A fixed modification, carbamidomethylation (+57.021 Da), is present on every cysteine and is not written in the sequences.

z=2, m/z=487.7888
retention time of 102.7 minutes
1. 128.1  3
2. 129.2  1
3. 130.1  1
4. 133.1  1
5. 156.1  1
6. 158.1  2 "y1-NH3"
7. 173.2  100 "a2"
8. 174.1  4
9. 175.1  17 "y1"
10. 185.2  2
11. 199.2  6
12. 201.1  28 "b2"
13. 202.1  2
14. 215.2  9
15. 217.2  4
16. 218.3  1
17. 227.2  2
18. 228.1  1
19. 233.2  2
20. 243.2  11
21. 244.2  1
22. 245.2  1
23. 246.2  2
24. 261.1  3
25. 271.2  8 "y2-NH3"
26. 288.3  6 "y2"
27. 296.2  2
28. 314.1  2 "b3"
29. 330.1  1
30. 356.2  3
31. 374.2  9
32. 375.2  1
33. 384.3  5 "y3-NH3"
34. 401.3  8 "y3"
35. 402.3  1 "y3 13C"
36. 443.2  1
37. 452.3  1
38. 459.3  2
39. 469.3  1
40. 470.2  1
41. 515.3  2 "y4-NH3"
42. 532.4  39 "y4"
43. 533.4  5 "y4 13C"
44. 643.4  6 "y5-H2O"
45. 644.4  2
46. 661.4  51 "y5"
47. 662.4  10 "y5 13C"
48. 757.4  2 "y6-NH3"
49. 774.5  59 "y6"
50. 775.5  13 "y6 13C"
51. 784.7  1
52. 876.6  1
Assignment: SLLEMLLR (very strong, 99%)
Modified residues: none
Error: +0.0 ppm
Share of listed intensity explained: 81%
Cleavages seen: 6 of 7
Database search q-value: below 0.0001
From protein: Cell division control protein Cdc48 (MSMEG_0858, A0QQS4)
Position in protein: 399-406
Residues whose order the peaks leave open: S1-L2

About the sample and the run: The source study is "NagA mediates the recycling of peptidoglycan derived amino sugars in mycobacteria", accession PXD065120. Sample organism: Mycolicibacterium smegmatis. The sample: material: whole cells; medium: Middlebrook 7H9; time: mid-exponential phase (OD600 0.8); genotype: wild type. Proteins were proteolysed with trypsin. Acquisition was done on Orbitrap Fusion. Low-resolution MS/MS; allow 0.5 m/z on fragment masses.